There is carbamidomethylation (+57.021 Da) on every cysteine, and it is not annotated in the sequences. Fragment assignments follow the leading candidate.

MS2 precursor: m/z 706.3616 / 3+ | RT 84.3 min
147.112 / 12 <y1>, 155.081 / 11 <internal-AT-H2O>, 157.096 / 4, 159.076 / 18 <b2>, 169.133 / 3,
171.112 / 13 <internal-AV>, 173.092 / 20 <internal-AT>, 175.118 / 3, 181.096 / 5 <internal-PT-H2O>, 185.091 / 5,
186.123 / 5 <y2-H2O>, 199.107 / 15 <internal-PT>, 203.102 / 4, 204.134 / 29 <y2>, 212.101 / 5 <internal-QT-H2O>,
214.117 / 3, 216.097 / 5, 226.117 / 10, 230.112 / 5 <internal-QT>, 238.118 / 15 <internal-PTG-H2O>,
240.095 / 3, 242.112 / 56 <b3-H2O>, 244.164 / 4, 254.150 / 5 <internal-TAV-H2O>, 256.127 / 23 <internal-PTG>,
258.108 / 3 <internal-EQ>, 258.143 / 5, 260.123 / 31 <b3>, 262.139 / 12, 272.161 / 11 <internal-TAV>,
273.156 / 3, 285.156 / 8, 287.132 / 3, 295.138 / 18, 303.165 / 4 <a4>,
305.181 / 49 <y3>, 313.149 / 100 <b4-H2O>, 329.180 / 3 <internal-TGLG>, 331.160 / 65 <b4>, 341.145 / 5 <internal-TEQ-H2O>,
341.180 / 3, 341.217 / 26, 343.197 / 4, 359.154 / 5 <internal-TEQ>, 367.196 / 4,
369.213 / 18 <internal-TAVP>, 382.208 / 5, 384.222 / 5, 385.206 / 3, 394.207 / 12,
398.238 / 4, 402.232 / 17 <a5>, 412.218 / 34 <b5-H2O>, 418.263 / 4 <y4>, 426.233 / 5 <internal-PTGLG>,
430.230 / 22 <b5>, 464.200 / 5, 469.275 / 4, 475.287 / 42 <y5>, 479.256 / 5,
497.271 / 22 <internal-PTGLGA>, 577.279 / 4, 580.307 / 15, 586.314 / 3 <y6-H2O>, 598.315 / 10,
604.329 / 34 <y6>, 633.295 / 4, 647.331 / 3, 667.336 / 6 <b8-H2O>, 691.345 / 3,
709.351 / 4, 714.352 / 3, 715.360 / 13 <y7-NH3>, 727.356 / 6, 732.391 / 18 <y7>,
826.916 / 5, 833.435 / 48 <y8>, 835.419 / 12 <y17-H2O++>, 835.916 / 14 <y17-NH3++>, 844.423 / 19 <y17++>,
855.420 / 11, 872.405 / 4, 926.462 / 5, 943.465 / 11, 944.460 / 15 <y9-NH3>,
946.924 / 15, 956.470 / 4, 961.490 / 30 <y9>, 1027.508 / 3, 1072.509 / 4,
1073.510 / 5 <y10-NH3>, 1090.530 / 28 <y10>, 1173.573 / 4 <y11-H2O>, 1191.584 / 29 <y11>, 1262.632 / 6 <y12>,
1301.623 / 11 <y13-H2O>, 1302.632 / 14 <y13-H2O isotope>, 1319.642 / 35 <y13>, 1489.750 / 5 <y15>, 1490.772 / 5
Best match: SATAVPTGLGATEQTQEGLTGK - near certain, 99%
Modified residues: none | Formula: C88H149N25O35 | Monoisotopic mass: 2116.0648 Da | Bond coverage: 18 of 21 | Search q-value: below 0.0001 | Residues whose order the peaks leave open: S1-A2, P6-T7, G8-L9
Probably mixed in: VKDEFSVDKEASAHISDDK (3+, m/z 707.34): 262.139 -> y2 | 343.197 -> b3 | 464.200 -> y4 | 577.279 -> y5 | 872.405 -> y8

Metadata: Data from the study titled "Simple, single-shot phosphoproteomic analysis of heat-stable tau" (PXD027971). Organisms in this study: Macaca mulatta and Rattus norvegicus. The sample: material: dorsolateral prefrontal cortex; time: 7 years of age; age group: young; extract: heat-stable fraction, total lysate (unenriched). Digestion of the proteins employed trypsin. Data were collected on Q Exactive.